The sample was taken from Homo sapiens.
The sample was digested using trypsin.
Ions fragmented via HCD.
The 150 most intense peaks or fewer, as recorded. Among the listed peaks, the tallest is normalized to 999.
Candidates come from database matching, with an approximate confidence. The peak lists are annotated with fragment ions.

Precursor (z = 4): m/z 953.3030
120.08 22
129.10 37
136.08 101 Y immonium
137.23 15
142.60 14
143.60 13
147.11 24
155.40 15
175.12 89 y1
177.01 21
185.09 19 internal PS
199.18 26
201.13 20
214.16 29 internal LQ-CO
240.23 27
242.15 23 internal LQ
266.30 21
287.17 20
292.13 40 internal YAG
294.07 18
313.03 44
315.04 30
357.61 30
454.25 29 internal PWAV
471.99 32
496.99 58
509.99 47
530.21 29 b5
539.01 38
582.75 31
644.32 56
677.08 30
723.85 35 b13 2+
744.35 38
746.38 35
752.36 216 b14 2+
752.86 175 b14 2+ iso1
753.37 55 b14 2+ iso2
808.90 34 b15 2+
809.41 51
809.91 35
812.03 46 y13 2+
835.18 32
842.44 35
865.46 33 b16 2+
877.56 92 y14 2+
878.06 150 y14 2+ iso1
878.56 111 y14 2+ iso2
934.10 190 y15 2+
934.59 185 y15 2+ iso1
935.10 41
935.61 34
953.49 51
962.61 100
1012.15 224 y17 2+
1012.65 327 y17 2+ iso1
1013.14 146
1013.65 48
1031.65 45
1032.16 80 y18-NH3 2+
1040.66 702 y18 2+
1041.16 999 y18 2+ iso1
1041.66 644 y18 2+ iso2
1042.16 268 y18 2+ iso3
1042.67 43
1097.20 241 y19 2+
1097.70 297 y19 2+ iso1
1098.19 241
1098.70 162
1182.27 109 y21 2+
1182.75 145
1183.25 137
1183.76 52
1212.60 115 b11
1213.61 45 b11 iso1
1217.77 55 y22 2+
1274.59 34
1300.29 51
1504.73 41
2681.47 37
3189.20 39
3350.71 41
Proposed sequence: TDPSETKPWAVYAGLLGGVIMILIMVVILQLRRR isolated at M+1 (confidence 90%)
PTMs: none
Formula: C175H294N46O44S2
Theoretical neutral mass: 3808.1623 Da
Cleavages seen: 12 of 33
Source protein: Signaling lymphocytic activation molecule (SLAMF1, Q13291)